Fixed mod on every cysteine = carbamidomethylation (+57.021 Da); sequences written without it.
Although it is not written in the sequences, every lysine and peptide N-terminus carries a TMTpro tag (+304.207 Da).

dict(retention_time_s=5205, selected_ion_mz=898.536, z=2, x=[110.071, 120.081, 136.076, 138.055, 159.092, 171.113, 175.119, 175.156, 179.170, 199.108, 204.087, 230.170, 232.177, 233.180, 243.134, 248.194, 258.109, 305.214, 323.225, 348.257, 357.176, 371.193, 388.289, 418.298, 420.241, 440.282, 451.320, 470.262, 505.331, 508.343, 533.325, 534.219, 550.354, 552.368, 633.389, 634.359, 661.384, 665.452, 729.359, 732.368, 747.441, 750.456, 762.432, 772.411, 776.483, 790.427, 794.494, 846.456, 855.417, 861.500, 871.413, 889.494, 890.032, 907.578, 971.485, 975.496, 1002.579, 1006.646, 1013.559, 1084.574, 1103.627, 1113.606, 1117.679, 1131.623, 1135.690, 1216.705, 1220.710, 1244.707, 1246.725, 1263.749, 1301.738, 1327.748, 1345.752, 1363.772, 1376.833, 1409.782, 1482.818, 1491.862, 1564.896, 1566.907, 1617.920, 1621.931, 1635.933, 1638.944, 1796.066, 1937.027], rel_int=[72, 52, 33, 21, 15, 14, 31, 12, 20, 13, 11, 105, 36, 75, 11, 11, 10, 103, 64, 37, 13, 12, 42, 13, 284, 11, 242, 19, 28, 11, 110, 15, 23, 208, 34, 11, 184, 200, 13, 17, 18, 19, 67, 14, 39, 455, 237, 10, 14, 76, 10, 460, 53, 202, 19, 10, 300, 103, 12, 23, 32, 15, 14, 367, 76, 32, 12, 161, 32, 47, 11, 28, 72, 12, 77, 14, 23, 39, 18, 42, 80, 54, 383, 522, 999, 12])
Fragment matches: y1 at 451.32; y2 at 552.37; y3 at 665.45; y4 at 794.49; y5 at 907.58; y6 at 1006.65; y7 at 1135.69; y8 at 1263.75; y9 at 1376.83; b1 at 420.24; b2 at 533.33; b3 at 661.38; b4 at 790.43; b5 at 889.49; b6 at 1002.58; b7 at 1131.62; b8 at 1244.71; b9 at 1345.75; y4-H2O at 776.48; y7-H2O at 1117.68; y8-NH3 at 1246.73; b4-H2O at 772.41; b7-H2O at 1113.61; b9-H2O at 1327.75; a2 at 505.33; a3 at 633.39; a4 at 762.43; a5 at 861.50; a7 at 1103.63; a8 at 1216.71; p-NH3 2+ at 890.03; p at 1796.07; internal IE at 243.13; internal QE at 258.11; internal QEV at 357.18; internal LQE at 371.19; internal LQEV at 470.26; tag ion at 305.21
Peptide: DLQEVIELTK
Est. probability: 99%
Other candidates: none close
Mods: only the fixed ones | Calculated mass: 1795.0588 Da | Intensity explained: 72% | From protein: Survival of motor neuron-related-splicing factor 30 (Smndc1, Q4QQU6) | Organism: Rattus norvegicus

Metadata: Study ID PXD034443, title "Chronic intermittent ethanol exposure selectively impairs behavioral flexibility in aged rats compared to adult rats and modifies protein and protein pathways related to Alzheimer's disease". Species sampled: Rattus norvegicus. Sample details: material: hippocampus; time: aged (70 weeks old at start); tmt mix: ethanol gavage and water gavage rats; fraction: 24. For digestion, trypsin was used. Mass spectrometer used: Q Exactive HF.